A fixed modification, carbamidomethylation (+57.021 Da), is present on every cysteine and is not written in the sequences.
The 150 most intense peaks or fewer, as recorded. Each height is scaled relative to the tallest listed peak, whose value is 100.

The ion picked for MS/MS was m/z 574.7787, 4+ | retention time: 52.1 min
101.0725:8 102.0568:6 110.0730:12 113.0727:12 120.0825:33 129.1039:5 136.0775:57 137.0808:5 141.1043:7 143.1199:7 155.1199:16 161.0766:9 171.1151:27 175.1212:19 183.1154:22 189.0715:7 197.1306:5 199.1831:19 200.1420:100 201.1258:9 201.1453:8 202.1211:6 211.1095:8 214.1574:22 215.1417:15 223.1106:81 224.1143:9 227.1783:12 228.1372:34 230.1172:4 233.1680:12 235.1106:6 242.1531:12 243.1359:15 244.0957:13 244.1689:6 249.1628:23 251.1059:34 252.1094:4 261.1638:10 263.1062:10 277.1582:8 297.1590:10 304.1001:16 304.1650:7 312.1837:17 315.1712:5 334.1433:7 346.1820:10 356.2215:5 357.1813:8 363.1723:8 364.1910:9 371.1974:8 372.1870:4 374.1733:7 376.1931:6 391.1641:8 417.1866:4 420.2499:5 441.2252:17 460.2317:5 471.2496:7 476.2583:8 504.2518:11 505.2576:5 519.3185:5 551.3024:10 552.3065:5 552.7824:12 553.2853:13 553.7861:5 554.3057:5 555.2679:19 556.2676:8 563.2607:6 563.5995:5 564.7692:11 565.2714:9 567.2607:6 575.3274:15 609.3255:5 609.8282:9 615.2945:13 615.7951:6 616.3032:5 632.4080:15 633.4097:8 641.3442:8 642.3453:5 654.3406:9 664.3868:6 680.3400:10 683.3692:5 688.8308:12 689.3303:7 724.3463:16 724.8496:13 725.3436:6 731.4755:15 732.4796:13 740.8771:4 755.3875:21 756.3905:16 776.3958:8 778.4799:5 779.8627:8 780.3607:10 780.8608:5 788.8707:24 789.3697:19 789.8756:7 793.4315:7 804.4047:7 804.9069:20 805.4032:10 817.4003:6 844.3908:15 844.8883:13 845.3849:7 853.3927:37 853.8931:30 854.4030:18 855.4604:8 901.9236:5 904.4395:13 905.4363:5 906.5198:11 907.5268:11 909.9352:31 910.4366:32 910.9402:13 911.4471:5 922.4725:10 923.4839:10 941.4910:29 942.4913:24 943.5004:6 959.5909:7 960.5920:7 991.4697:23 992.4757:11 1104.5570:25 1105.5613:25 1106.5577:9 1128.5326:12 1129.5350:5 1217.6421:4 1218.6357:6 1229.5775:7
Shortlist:
1. NLSYLEEAFTHSSYVNEHR (99%)
PTMs: none
Mass error: +13.1 ppm
Share of listed intensity explained: 43%
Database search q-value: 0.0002
From protein: Ribonuclease 3 (rnc, A0AAW9KB63)
Location: 19-37
Taxon: Carnobacterium maltaromaticum
Identified fragments: y1 at 175.1212, y2 at 312.1837, y3 at 441.2252, y4 at 555.2679, y5 at 654.3406, y6 at 817.4003, y7 at 904.4395, y8 at 991.4697, y9 at 1128.5326, y9^2+ at 564.7692, y10 at 1229.5775, y10^2+ at 615.2945, y11^2+ at 688.8308, y12^2+ at 724.3463, y13^2+ at 788.8707, y14^2+ at 853.3927, y15^2+ at 909.9352, b2 at 228.1372, b3 at 315.1712, y13-H2O^2+ at 779.8627, y13-NH3^2+ at 780.3607, y14-H2O^2+ at 844.3908, b2-NH3 at 211.1095, b3-H2O at 297.1590, a2 at 200.1420, int LSY-H2O at 346.1820, int LSY at 364.1910, imm. E at 102.0568, imm. H at 110.0730, imm. F at 120.0825, imm. Y at 136.0775, imm. Y isotope at 137.0808, a2 isotope at 201.1453, y4 isotope at 556.2676, y9^2+ isotope at 565.2714, y10^2+ isotope at 615.7951, y11^2+ isotope at 689.3303, y12^2+ isotope at 724.8496, y13-NH3^2+ isotope at 780.8608, y13^2+ isotope at 789.3697, y13^2+ 2nd isotope at 789.8756, y14-H2O^2+ isotope at 844.8883, y14-H2O^2+ 2nd isotope at 845.3849, y14^2+ isotope at 853.8931, y7 isotope at 905.4363, y15^2+ isotope at 910.4366, y15^2+ 2nd isotope at 910.9402, y15^2+ 3rd isotope at 911.4471, y8 isotope at 992.4757, y9 isotope at 1129.5350
Another precursor seems to contribute: IGADFLYSVNSLHER/3 at m/z 574.30, with b2 at 171.1151, b3 at 242.1531, y2 at 304.1650, b4 at 357.1813, b5 at 504.2518, y5 at 641.3442, y6 at 755.3875, y8 at 941.4910, y9 at 1104.5570, y10 at 1217.6421

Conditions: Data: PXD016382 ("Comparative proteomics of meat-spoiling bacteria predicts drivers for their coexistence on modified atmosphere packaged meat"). Sample details: material: bacterial cells; medium: meat simulation medium; time: exponential growth phase. Proteins were subjected to digestion with trypsin. Instrument and fragmentation method: Q Exactive HF-X, HCD.